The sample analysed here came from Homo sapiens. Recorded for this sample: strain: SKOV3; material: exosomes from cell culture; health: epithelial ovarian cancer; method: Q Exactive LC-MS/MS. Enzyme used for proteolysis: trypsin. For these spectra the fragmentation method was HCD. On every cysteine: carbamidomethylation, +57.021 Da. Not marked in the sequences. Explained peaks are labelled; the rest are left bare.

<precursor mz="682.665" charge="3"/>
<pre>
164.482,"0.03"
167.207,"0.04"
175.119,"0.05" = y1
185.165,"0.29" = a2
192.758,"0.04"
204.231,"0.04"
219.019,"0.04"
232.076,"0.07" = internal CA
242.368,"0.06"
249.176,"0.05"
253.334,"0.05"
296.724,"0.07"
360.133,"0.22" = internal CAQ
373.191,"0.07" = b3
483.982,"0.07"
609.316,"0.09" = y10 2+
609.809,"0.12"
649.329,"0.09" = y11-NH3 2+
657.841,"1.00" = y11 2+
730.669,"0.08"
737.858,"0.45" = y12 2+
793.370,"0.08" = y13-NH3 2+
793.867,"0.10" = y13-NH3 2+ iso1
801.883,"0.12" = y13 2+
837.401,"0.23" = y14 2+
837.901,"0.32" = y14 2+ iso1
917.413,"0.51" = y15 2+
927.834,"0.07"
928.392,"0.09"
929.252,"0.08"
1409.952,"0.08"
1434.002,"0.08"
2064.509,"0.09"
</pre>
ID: LVCAQCPPGTFVQRPCR
ID confidence: good
Mods: only the fixed ones
Monoisotopic mass: 2044.9757 Da
Cleavages seen: 7 of 16
Protein: Tumor necrosis factor receptor superfamily member 6B (TNFRSF6B, O95407)
Measured neutral mass: 2044.973 Da
Residues the ladder does not order: L1-V2, P8-C16